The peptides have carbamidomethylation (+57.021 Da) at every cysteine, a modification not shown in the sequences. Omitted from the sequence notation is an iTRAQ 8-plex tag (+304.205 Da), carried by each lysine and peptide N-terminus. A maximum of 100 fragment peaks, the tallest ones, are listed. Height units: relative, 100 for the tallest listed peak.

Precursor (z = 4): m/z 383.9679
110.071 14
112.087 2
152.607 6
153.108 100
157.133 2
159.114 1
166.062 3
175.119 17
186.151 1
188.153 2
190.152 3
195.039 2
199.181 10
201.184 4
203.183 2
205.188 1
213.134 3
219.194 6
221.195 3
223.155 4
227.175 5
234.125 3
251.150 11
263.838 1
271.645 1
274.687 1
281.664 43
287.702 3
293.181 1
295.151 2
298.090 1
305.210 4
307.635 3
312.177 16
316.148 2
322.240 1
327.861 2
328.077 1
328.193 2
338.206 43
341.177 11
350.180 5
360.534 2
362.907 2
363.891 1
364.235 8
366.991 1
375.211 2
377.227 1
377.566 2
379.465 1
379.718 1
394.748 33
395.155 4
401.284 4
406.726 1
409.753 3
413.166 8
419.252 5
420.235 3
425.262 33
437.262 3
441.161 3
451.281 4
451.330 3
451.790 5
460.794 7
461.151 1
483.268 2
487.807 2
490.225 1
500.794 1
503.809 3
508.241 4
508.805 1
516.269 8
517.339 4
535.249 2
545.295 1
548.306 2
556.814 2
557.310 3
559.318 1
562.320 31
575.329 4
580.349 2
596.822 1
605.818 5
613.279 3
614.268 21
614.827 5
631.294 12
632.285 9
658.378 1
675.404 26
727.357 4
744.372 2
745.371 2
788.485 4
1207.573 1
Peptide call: DN(-17.03)DLILHLHR (90%)
Mods: ammonia loss on N2 | Chemical formula: C61[13C]7H109N20[15N]O19 | Calculated monoisotopic mass: 1531.8414 Da | Matched intensity: 55% | Backbone bonds with an ion: 9 of 9 | Protein match: Ribulose bisphosphate carboxylase large chain (rbcL, Q9TK52) | Location: 289-298 | Protein's organism: Phaeodactylum tricornutum | Residues whose order the peaks leave open: none
Peak identities: y1 at 175.119; y2 at 312.177; y3 at 425.262; y3 2+ at 213.134; y4 at 562.320; y4 2+ at 281.664; y5 at 675.404; y5 2+ at 338.206; y6 at 788.485; y6 2+ at 394.748; y8 2+ at 508.805; y9 2+ at 557.310; b1 at 420.235; b3 at 632.285; b4 at 745.371; y2-NH3 at 295.151; y4-NH3 at 545.295; y5-NH3 at 658.378; y9-H2O 2+ at 548.306; b3-H2O at 614.268; b4-H2O at 727.357; prec-H2O 4+ at 379.465; int(LI-CO) at 199.181; int(LH-CO) at 223.155; int(LI) at 227.175; int(LH) at 251.150; int(ILH) at 364.235; H immonium at 110.071; R-NH3 immonium at 112.087; tag ion at 305.210; prec-H2O 4+ isotope at 379.718

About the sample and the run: Derived from Phaeodactylum tricornutum. The sample: material: cells. Digestion was done with trypsin. The experiment used LTQ Orbitrap Velos as its mass spectrometer.